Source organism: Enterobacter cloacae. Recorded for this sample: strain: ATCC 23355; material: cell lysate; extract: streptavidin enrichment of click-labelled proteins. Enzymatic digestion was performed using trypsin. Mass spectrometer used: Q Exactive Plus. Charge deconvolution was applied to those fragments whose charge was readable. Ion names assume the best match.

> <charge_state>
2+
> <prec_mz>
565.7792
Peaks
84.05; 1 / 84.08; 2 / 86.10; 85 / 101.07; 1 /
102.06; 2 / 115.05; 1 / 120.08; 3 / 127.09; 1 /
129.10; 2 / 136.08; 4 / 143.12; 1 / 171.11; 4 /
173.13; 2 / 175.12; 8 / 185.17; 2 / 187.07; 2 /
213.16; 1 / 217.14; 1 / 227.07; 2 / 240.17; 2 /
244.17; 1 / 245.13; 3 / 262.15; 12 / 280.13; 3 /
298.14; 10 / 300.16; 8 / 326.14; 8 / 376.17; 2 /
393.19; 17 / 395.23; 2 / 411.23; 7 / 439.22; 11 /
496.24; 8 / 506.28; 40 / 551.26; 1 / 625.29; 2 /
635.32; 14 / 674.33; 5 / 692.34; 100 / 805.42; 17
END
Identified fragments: [(175.12, "y1 +R"), (262.15, "y2 +S"), (393.19, "y3 +M"), (506.28, "y4 +L"), (635.32, "y5 +E"), (692.34, "y6 +G"), (805.42, "y7 +L"), (227.07, "b2 +[Gln->pyro-Glu]-QD"), (326.14, "b3 +V"), (439.22, "b4 +L"), (496.24, "b5 +G"), (625.29, "b6 +E"), (245.13, "y2-NH3"), (376.17, "y3-NH3"), (674.33, "y6-H2O"), (84.05, "a1"), (298.14, "a3"), (411.23, "a4"), (143.12, "int(LG-CO)"), (171.11, "int(LG)"), (185.17, "int(VL-CO)"), (187.07, "int(GE)"), (213.16, "int(VL)"), (300.16, "int(LGE)"), (86.10, "immonium L/I"), (101.07, "immonium Q"), (102.06, "immonium E")]
Interpretation: [Gln->pyro-Glu]-QDVLGELMSR - very strong
Molecular formula: C47H79N13O17S
Error: +0.1 ppm
Bonds covered: 8 of 9
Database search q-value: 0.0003
Order taken from the database: Q1-D2